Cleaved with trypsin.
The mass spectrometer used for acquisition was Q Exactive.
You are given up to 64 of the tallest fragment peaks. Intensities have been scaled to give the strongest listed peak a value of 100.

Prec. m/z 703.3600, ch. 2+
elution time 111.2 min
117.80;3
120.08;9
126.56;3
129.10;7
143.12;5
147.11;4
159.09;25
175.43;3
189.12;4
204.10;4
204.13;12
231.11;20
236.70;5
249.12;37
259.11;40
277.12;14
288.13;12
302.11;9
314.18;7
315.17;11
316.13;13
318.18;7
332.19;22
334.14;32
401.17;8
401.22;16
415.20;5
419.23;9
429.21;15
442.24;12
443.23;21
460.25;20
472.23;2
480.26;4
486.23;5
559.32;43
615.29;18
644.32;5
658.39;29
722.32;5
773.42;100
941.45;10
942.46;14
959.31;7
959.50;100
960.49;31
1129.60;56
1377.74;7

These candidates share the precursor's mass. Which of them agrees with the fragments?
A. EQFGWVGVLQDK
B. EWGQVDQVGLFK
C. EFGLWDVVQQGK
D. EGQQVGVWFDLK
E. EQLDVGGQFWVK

C
For the b and y ions, the match counts are 1 for A, 2 for B, 12 for C, 1 for D and 1 for E.

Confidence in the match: 99%
Fragment annotation:
- F immonium, 120.08
- y1-H2O, 129.10
- y1, 147.11
- W immonium, 159.09
- y2, 204.13
- a2, 249.12
- b2-H2O, 259.11
- b2, 277.12
- internal WD, 302.11
- y3-NH3, 315.17
- b3-H2O, 316.13
- internal FGL, 318.18
- y3, 332.19
- b3, 334.14
- internal LWD, 415.20
- b4-H2O, 429.21
- y4-H2O, 442.24
- y4-NH3, 443.23
- y4, 460.25
- y8++, 480.26
- y5, 559.32
- b5-H2O, 615.29
- y6, 658.39
- y7, 773.42
- y8, 959.50
- y10, 1129.60